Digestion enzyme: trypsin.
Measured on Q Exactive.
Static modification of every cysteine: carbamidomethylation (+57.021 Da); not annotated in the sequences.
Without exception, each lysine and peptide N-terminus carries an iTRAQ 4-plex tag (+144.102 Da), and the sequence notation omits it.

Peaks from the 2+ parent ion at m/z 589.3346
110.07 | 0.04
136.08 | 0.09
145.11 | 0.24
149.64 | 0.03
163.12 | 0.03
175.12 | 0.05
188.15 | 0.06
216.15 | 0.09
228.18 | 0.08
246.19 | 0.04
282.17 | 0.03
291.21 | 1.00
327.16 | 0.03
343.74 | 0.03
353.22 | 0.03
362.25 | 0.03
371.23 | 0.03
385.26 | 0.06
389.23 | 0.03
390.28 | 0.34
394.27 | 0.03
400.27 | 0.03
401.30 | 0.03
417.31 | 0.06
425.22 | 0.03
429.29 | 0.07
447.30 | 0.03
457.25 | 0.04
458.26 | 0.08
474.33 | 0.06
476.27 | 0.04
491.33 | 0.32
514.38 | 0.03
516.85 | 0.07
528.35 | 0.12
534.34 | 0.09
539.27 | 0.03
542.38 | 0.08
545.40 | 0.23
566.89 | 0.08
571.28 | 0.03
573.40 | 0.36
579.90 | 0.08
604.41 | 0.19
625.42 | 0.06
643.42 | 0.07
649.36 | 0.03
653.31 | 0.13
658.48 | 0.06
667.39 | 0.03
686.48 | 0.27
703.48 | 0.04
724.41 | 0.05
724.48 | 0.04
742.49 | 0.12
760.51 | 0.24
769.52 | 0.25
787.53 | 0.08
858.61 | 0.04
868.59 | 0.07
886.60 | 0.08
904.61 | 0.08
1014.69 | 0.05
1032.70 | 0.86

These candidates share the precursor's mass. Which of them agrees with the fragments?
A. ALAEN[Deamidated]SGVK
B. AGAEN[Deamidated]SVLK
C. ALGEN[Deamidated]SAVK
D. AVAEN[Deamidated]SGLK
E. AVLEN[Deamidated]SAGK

A, i.e. ALAEN[Deamidated]SGVK.

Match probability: 98%
Assigned peaks: y1 at 291.21, y2 at 390.28, y3 at 447.30, y4 at 534.34, y5 at 649.36, y7++ at 425.22, b1 at 216.15, b3 at 400.27, y3-H2O at 429.29, a1 at 188.15, intact tag at 145.11